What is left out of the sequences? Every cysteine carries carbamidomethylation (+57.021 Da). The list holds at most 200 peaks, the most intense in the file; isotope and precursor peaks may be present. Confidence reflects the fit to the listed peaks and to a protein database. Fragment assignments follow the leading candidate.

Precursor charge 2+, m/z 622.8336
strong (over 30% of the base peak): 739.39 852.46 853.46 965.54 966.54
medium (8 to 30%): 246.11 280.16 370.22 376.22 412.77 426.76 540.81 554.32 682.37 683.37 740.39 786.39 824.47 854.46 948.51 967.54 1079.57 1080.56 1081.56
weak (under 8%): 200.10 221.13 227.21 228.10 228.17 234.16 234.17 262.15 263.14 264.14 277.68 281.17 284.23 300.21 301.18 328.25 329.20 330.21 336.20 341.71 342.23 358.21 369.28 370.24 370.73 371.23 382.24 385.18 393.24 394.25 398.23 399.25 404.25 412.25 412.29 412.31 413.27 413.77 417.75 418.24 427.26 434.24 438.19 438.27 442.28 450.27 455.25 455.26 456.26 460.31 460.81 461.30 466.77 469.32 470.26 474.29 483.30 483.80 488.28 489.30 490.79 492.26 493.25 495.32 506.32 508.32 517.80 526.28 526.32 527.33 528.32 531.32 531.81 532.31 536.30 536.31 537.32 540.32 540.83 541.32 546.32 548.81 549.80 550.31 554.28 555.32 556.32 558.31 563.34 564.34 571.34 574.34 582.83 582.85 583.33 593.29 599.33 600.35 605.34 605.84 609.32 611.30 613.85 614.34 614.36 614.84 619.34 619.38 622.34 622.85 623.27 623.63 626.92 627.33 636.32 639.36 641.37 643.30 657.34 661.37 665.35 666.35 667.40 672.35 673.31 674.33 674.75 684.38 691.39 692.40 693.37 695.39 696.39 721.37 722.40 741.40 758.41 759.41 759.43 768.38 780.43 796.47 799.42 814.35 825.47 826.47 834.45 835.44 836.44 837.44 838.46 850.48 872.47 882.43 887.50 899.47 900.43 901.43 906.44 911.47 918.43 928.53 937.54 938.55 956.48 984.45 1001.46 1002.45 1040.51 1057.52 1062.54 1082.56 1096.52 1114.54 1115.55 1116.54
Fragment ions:
280.16  y2
393.24  y3
563.34  y5
691.39  y6
887.50  y8
358.21  b4
554.32  b6
682.37  b7
739.39  b8
370.22  b8^2
852.46  b9
426.76  b9^2
965.54  b10
1079.57  b11
262.15  y2-18
263.14  y2-17
376.22  y3-17
488.28  y4-18
546.32  y5-17
665.35  b7-17
722.40  b8-17
834.45  b9-18
835.44  b9-17
948.51  b10-17
330.21  a4
427.26  a5
824.47  a9
394.25  y3 iso1
555.32  b6 iso1
564.34  y5 iso1
683.37  b7 iso1
692.40  y6 iso1
740.39  b8 iso1
836.44  b9-17 iso1
853.46  b9 iso1
966.54  b10 iso1
Proposed peptide: KGDGPVQGIINF [99%]
Mods: none
Molecular formula: C56H89N15O17
Calculated monoisotopic mass: 1243.6561 Da
Precursor mass error: -2.8 ppm
Backbone bonds with an ion: 7 of 11
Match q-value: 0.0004
Protein's organism: Homo sapiens
Residues whose order the peaks leave open: K1-G4, P5-V6

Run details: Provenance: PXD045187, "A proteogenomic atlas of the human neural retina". The analysed material came from Homo sapiens. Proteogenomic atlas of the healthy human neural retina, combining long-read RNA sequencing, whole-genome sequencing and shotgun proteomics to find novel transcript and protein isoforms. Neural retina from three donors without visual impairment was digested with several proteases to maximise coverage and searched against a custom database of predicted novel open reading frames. The sample: material: neural retina; clinical group: healthy (no visual impairment). The proteins had been digested by chymotrypsin. Analysis was carried out on timsTOF Pro 2. MS2 resolution: low (0.5 m/z tolerance).